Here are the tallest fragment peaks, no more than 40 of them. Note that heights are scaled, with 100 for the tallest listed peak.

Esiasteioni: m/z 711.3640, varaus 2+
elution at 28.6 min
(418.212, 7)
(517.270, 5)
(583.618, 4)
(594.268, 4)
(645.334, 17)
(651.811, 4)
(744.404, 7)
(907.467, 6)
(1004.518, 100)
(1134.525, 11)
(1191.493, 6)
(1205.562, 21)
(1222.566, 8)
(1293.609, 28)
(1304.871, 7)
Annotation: y4 = 517.270, y5 = 645.334, y6 = 744.404, y7 = 907.467, y8 = 1004.518, y9 = 1222.566, y10 = 1293.609, b3 = 418.212, b9 = 1134.525, y9-NH3 = 1205.562
Peptide matches:
#1 KAW[+31.9898]PYVQNDLR [0.90]
PTMs: dioxidation on W3
Calculated mass: 1420.7099 Da
Error: +2.5 ppm
Bond coverage: 8 of 10
Neutral mass: 1420.713 Da
Order not shown by the fragments: N8-D9, L10-R11

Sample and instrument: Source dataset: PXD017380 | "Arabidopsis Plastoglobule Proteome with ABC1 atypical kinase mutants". The sample analysed here came from Arabidopsis thaliana. Sample conditions: strain: Col-0; time: 2.5 weeks growth; medium: soil, 16 hour photoperiod. Protease for the digest: trypsin. Acquisition instrument: Q Exactive.